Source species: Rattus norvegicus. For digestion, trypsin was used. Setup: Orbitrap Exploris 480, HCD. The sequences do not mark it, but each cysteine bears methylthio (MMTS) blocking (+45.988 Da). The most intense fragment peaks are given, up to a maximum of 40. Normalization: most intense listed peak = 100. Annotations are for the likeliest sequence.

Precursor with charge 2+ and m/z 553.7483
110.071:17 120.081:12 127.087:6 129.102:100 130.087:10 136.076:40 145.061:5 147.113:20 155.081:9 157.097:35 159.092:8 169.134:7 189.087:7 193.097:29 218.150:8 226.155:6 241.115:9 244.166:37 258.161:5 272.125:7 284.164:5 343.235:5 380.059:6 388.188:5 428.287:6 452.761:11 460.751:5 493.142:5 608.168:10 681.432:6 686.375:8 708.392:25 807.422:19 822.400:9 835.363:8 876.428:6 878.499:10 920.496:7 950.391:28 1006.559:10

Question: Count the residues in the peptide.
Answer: Peptide length = 10 residues.

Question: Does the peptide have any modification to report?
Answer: No, there is none to report.

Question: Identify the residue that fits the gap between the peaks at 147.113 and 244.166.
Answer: Taking the difference yields 97.053, in agreement with proline (P), residue mass 97.053.

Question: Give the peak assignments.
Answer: 147.113 y1 +K | 244.166 y2 +P | 343.235 y3 +V | 686.375 y6 +DID | 835.363 y7 +C | 950.391 y8 +D | 157.097 b2 +GV | 272.125 b3 +D | 130.087 y1-NH3 | 226.155 y2-H2O | 129.102 a2 | 380.059 int DCD | 493.142 int DCDI

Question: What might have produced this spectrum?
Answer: GVDCDIDVPK
How sure: very high

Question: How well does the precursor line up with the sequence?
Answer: Since the calculated m/z is 553.7465, the error works out to +3.3 ppm.